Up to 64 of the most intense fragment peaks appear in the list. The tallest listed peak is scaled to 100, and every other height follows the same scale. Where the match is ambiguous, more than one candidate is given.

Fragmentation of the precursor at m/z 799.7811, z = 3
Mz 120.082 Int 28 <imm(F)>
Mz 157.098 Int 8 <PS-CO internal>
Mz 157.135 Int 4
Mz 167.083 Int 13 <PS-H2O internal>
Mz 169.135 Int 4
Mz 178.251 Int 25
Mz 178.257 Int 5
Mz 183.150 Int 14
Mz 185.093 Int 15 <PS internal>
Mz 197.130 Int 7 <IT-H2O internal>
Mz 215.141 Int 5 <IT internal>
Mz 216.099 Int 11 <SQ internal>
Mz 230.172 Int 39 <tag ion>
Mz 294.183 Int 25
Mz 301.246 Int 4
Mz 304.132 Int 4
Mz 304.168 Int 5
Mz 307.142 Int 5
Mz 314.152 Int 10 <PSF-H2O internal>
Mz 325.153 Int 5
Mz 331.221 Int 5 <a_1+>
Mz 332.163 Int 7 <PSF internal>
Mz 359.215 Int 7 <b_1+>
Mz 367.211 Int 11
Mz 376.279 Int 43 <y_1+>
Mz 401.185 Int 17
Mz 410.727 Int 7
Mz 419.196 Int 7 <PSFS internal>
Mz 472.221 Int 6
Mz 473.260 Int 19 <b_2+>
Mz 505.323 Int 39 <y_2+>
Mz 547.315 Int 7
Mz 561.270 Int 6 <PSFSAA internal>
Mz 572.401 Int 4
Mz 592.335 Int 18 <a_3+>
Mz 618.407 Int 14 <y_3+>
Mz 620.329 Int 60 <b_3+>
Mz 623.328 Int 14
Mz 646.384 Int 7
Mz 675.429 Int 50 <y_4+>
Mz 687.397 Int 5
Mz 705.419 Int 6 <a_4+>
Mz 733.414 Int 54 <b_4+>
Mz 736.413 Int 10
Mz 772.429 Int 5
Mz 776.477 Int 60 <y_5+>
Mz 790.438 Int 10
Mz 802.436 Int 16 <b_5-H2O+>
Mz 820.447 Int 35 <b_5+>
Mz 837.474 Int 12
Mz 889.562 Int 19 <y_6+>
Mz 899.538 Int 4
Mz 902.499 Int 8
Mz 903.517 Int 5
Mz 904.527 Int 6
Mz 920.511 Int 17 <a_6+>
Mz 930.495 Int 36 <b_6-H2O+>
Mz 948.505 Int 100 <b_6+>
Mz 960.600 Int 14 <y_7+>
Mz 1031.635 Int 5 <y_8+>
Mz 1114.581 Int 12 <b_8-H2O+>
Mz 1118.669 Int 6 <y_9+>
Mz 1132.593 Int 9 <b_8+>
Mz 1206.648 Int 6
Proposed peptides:
  (+229.16)-ENFISQPSFSAAITGLEK(+229.16) 0.99
PTMs: a TMT 6/10/11-plex tag on the N-terminus and a TMT 6/10/11-plex tag on K18
Calculated mass: 2396.2993 Da
Precursor error: +9.2 ppm
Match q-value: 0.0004
Protein: Transcriptional regulator, LysR family (Dhaf_2038, B8FRG0)
Residues the ladder does not order: P7-S8

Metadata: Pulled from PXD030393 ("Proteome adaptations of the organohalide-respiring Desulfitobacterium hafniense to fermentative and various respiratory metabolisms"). Organism: Desulfitobacterium hafniense DCB-2. Sample conditions: strain: DCB-2; material: cells; extract: OFF-Gel peptide fraction; fraction: 02. Digestion: trypsin. Precursors were fragmented using HCD; instrument: Orbitrap Fusion Lumos.